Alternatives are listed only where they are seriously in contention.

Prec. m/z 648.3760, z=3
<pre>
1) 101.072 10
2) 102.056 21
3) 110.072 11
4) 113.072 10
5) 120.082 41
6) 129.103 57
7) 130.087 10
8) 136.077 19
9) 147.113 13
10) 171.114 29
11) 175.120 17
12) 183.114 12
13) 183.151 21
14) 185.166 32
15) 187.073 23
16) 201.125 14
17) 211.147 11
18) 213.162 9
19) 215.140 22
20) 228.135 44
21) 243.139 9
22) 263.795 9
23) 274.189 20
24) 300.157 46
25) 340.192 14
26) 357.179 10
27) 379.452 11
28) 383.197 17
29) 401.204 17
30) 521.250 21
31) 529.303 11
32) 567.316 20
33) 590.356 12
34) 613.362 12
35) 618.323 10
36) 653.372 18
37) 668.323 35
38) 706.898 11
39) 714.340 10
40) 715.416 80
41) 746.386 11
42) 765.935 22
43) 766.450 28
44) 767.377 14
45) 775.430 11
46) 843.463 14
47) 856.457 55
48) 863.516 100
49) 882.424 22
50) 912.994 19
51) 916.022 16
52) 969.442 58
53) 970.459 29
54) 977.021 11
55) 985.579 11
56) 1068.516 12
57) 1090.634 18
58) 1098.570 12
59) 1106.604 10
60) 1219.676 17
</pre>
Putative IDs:
1. IGELTPLENLPLHIEVR	near certain
Chemical formula: C88H147N23O26; Calculated monoisotopic mass: 1942.0888 Da; Precursor error: +8.9 ppm; Bonds covered: 11 of 16; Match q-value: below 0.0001; Source protein: ATP-grasp 4 super protein (DEACI_2861, A0A8S0X6B1); Position in protein: 239-255; Organism: Acididesulfobacillus acetoxydans
Peak annotations: imm. E 102.06, imm. H 110.07, b2 171.11, y1 175.12, y2 274.19, b3 300.16, int LEN 357.18, int GELT 401.20, int PLENL 567.32, y5 653.37, y12-NH3^2 706.90, y12^2 715.42, y13^2 765.94, y6 766.45, y7 863.52, y9 1090.63, y10 1219.68

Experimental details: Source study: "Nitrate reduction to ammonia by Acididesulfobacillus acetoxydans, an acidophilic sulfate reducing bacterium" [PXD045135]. Material from Acididesulfobacillus acetoxydans was analysed. Experimental condition: strain: DSM 29876; material: cells; medium: anoxic basal medium with glycerol and yeast extract; time: mid-exponential phase; treatment: nitrate as electron acceptor (20 mM nitrate). Protein digestion was performed with trypsin. Recorded with HCD fragmentation (instrument: Orbitrap Exploris 480).